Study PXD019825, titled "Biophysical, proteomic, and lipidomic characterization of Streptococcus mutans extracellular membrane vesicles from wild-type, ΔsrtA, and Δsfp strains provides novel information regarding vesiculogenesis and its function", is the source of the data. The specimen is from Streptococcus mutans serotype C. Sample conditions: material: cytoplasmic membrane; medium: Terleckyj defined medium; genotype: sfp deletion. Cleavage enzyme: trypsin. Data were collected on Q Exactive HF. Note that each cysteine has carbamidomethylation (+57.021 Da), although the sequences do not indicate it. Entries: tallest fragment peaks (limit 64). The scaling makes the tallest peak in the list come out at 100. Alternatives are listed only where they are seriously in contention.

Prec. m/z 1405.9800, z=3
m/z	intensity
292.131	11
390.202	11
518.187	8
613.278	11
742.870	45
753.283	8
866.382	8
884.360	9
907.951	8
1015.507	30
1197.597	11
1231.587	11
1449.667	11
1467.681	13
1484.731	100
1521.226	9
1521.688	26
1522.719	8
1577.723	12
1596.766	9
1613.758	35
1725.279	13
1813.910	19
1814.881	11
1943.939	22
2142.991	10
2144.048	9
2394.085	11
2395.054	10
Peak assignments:
b3: 390.202
y5: 613.278
y13^2+: 742.870
b7: 884.360
y8: 1015.507
y10: 1231.587
y13-NH3: 1467.681
y13: 1484.731
y27^2+: 1521.226
y14-NH3: 1596.766
y14: 1613.758
y16: 1813.910
Leading candidate: LFETDYDYQGSFDEISYSLETVEPGVTDRFVSSYEK 0.90
PTMs: none; Chemical formula: C190H271N41O68; Calculated mass: 4214.9008 Da; Intensity explained: 61%; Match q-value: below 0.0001; Measured neutral mass: 4214.918 Da